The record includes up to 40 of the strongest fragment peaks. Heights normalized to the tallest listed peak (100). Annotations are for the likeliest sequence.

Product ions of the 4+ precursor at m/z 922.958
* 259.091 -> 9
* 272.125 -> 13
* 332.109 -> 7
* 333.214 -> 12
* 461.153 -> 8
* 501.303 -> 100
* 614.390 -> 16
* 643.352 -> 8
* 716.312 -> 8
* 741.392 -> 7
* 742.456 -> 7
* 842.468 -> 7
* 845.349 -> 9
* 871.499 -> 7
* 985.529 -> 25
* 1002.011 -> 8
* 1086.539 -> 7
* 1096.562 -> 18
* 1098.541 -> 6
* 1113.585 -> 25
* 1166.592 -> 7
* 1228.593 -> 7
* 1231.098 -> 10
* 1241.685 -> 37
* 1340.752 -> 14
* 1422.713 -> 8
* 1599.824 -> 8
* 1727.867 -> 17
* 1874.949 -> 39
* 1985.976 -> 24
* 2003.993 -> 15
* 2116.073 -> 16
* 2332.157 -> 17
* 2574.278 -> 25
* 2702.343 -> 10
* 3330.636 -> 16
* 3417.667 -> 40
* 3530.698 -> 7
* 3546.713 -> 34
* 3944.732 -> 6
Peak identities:
333.214,y3 +SVK
501.303,y5 +PA
614.390,y6 +L
742.456,y7 +Q
871.499,y8 +E
985.529,y9 +N
1113.585,y10 +Q
1241.685,y11 +K
1340.752,y12 +V
1727.867,y15 +EEE
1874.949,y16 +F
1002.011,y17^2 +Q
2116.073,y18 +L
2332.157,y20 +SE
1166.592,y20^2
1231.098,y21^2 +E
2574.278,y22 +L
2702.343,y23 +K
1422.713,y25^2 +AA
3330.636,y29
3417.667,y30 +S
3546.713,y31 +E
272.125,b3 +AAE
845.349,b8
1228.593,b12
1096.562,y10-17
1985.976,y17-17
1599.824,y28-17^2
259.091,int(EE)
332.109,int(ESD)
461.153,int(ESDE)
Candidate: AAESDEELAAKLESELQFEEEVKQNEQLPASVK
Probability: 99%
Modified residues: none; Monoisotopic mass: 3687.8003 Da; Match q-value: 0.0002; Precursor neutral mass: 3687.803 Da; Residues whose order the peaks leave open: D5-L8, S14-E15, P29-A30, S31-K33

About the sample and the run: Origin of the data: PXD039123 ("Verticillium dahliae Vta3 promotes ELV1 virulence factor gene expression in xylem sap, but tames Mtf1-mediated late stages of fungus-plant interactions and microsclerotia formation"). The sample was sourced from Verticillium dahliae JR2. Sample conditions: strain: JR2; material: mycelium; medium: potato dextrose medium; time: 5 days growth; extract: GFP-Trap pull-down eluate. The enzyme used for digestion was trypsin. Source instrument: Q Exactive HF. Peaks come from MaxQuant's processed lists, in which most multiply charged fragments are given as 1+.